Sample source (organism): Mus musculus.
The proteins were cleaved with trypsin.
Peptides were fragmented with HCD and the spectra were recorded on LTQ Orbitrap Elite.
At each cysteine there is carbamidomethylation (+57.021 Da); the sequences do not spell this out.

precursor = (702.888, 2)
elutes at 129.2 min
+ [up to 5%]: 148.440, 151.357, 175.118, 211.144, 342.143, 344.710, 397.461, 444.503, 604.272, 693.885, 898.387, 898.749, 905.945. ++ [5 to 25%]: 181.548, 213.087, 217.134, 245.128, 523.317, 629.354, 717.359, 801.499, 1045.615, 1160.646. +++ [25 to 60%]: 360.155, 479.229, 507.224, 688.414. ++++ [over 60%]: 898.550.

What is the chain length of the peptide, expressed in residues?
12 amino acid residues.

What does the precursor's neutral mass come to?
1403.761 Da. Working: subtract the proton mass 1.00728 from the m/z, then multiply by 2.

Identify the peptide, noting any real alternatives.
FPDFPIPGVLFR (very strong, 99%)

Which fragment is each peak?
175.12 is y1+; 688.41 is y6+; 344.71 is y6++; 801.50 is y7+; 898.55 is y8+; 1045.62 is y9+; 523.32 is y9++; 1160.65 is y10+; 629.35 is y11++; 245.13 is b2+; 360.16 is b3+; 507.22 is b4+; 604.27 is b5+; 717.36 is b6+; 342.14 is b3-H2O+; 217.13 is a2+; 479.23 is a4+; 693.89 is precursor-H2O++; 211.14 is internal-PI; 213.09 is internal-PD

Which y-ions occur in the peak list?
y1, y6, y7, y8, y9, y10 and y11.